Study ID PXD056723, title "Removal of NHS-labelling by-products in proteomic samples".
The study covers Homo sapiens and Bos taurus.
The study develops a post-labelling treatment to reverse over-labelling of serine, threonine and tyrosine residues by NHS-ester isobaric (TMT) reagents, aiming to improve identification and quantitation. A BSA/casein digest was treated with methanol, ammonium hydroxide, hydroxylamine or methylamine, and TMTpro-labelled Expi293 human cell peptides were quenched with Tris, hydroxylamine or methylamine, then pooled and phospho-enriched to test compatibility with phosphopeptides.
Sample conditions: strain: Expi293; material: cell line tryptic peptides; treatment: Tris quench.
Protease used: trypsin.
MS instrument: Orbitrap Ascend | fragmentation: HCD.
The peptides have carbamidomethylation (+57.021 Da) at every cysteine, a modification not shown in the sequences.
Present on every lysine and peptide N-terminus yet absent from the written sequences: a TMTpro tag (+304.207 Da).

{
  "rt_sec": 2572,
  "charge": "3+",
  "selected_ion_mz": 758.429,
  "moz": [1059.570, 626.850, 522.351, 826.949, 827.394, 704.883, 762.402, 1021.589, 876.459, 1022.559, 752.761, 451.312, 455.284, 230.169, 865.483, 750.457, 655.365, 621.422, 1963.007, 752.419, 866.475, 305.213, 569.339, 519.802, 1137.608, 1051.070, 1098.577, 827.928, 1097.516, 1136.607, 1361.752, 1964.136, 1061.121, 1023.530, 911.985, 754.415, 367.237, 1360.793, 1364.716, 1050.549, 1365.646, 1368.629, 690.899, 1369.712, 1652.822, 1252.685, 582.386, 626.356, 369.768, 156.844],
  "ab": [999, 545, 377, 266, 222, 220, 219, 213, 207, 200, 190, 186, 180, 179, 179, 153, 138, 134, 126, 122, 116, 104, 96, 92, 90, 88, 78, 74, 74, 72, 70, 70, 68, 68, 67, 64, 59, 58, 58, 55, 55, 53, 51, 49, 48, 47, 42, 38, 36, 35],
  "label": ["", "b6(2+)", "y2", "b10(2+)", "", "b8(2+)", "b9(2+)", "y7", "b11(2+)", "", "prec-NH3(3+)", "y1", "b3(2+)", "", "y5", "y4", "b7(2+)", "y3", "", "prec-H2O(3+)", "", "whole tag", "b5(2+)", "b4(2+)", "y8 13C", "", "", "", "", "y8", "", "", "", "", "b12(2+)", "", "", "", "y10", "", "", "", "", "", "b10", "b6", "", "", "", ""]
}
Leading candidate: KGDEVDGVDEVAK
ID confidence: 99%
Other possibilities: none close
PTMs: only the fixed ones; Elemental formula: C80[13C]21H168N18[15N]6O33; Monoisotopic mass: 2272.2732 Da; Explained intensity: 57%; Bonds covered: 10 of 12; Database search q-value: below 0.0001; Protein match: Poly [ADP-ribose] polymerase 1 (PARP1, P09874); Residues: 209-221; Taxon: Homo sapiens; Precursor neutral mass: 2272.265 Da; Order taken from the database: K1-D3